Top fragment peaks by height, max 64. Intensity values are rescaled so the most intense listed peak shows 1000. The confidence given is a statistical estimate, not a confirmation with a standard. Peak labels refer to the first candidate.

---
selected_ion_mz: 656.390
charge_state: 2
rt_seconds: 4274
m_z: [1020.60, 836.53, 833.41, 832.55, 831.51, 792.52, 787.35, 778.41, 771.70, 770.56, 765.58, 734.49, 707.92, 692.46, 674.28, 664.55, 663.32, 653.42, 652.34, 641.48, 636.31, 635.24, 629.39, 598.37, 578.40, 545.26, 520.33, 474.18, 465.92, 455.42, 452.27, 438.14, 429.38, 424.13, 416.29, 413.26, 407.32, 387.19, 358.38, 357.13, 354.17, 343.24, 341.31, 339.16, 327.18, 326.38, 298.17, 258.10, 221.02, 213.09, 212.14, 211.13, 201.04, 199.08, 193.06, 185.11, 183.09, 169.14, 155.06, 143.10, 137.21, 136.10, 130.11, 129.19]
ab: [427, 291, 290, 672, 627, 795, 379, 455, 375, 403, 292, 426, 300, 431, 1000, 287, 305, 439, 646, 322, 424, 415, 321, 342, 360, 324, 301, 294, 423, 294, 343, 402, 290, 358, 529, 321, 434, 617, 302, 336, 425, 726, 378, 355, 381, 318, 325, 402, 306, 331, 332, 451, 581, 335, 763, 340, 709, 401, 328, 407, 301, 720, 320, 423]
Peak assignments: y1 = 155.06 | y3 = 339.16 | y4 = 452.27 | y7 = 792.52 | y9 = 1020.60 | b2 = 221.02 | b4 = 407.32 | b5 = 520.33 | a2 = 193.06 | immonium Y = 136.10
Top hit: GYADIVQLLLAK[+8.0142]
Match confidence: 0.80
Measured neutral mass: 1310.765 Da

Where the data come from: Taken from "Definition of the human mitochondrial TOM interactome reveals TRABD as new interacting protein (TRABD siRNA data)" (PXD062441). Taxonomy: Homo sapiens. Conditions of this sample: strain: HEK293 Flp-In T-REx; material: whole cell lysate; medium: SILAC DMEM high glucose with 10% dialyzed FBS; time: 72 h after siRNA transfection; silac mix: TRABD siRNA versus non-targeting siRNA. The proteins had been digested by trypsin. Peptides were fragmented with HCD and the spectra were recorded on Orbitrap Ascend. Expect fragment mass errors of up to 0.5 m/z.